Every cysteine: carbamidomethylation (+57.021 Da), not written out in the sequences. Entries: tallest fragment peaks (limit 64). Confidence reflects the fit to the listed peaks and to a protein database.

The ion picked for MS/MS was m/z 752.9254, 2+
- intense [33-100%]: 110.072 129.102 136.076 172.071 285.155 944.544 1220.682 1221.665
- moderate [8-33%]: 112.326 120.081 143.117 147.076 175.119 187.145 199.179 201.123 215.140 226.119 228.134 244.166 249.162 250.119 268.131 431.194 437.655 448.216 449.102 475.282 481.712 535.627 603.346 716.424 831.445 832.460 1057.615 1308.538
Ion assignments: 129.102: y1-H2O, 136.076: immonium Y, 172.071: b2, 201.123: int TV, 268.131: b3-NH3, 285.155: b3, 431.194: b4-NH3, 448.216: b4, 475.282: y4, 603.346: y5, 716.424: y6, 831.445: y7, 944.544: y8, 1057.615: y9, 1220.682: y10
Leading candidate: NGIYIIDLQQTVK, probability 0.99
Formula: C68H113N17O21
Calculated monoisotopic mass: 1503.8297 Da
Bond coverage: 8 of 12
Measured neutral mass: 1503.836 Da
Stretches of unproven order: N1-G2, Q10-K13

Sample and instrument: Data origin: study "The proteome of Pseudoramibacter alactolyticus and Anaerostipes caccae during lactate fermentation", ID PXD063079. Species listed for the study: Anaerostipes caccae and Pseudoramibacter alactolyticus. Sample conditions: material: cells; time: mid-exponential phase. Protein digestion was performed with trypsin. Fragmentation by HCD; spectra measured on Q Exactive.